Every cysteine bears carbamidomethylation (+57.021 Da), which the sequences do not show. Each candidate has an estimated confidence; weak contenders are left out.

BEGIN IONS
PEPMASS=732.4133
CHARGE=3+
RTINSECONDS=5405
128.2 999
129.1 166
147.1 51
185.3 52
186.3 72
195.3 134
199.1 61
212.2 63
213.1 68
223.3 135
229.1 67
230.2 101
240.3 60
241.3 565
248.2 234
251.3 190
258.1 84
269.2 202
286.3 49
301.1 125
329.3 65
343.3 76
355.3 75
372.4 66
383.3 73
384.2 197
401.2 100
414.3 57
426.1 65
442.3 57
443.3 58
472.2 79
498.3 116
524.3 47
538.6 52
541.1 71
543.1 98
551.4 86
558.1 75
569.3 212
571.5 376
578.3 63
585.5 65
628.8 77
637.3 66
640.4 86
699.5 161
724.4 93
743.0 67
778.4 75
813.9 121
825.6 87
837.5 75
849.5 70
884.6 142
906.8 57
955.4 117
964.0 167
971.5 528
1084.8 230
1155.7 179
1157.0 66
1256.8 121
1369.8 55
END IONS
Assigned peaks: 147.1 is y1 +K; 248.2 is y2 +T; 571.5 is y5 +PLI; 286.3 is y5++; 699.5 is y6 +K; 884.6 is y8 +GQ; 971.5 is y9 +S; 1084.8 is y10 +I; 1155.7 is y11 +A; 578.3 is y11++; 1256.8 is y12 +T; 1369.8 is y13 +L; 743.0 is y14++ +D; 778.4 is y15++ +A; 813.9 is y16++ +A; 849.5 is y17++ +A; 906.8 is y18++ +N; 964.0 is y19++ +D; 269.2 is b2 +(ac)-LL; 384.2 is b3 +D; 498.3 is b4 +N; 569.3 is b5 +A; 640.4 is b6 +A; 230.2 is y2-H2O; 343.3 is y3-H2O; 551.4 is b5-H2O; 128.2 is a1; 241.3 is a2; 543.1 is y10++ or y16+++
Candidate: (ac)-LLDNAAADLTAISGQKPLITK - secure
PTMs: acetylation on the N-terminus; Molecular formula: C97H167N25O32; Calculated mass: 2194.2209 Da; Precursor error: -1.3 ppm; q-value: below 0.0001; Precursor neutral mass: 2194.218 Da; Residues whose order the peaks leave open: L1-L2, G14-Q15, P17-I19

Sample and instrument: Experimental condition: organism: Salmonella enterica serovar Typhimurium; material: cells; medium: M9CA medium with glucose. The proteins underwent trypsin digestion. Source instrument: Orbitrap Fusion Lumos. Fragments were measured at unit resolution, so match them within 0.5 m/z.